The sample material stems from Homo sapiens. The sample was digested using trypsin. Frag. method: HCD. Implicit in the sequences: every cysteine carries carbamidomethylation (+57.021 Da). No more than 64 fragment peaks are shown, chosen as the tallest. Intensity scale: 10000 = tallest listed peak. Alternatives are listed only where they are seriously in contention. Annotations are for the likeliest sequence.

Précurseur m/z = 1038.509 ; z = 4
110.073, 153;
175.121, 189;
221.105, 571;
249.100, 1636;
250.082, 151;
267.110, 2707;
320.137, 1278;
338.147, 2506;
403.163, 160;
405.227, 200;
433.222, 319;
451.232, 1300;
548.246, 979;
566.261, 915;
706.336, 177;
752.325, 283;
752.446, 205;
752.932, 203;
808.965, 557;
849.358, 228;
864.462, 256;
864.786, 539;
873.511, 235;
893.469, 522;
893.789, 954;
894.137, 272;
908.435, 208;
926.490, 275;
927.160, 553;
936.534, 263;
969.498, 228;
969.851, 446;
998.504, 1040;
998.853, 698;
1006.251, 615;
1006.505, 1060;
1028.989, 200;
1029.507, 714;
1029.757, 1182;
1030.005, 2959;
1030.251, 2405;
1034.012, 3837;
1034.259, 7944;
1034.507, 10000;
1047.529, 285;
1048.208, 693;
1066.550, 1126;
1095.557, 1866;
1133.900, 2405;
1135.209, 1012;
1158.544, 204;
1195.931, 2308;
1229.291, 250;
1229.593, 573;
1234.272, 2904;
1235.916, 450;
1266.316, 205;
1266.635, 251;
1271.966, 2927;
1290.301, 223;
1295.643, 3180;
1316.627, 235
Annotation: immonium H (110.073), y1 (175.121), b2-H2O (249.100), b2 (267.110), b3-H2O (320.137), b3 (338.147), b4-H2O (433.222), b4 (451.232), b5-H2O (548.246), b5 (566.261), y15++ (808.965), b7-H2O (849.358), y23+++ (864.462), y24+++ (893.469), y25+++ (926.490), y9 (936.534), y26+++ (969.498), y27+++ (998.504), y36++++ (1006.251), y36++++ iso1 (1006.505), precursor-H2O++++ (1034.012), precursor-NH3++++ (1034.259), precursor-NH3++++ iso1 (1034.507), y28+++ (1047.529), y29+++ (1066.550), y30+++ (1095.557), y31+++ (1133.900), y32+++ (1195.931), y33+++ (1234.272), y34+++ (1271.966), y35+++ (1295.643)
Likeliest peptide: EHALDWDSGFSEVSGSTWREEELPVSQRPAPSAQPLR (prob. 90%)
Modified residues: none
Protein: PAK4-inhibitor INKA1 (INKA1, Q96EL1)
Residues the ladder does not order: G15-E22, L23-R28, P29-L36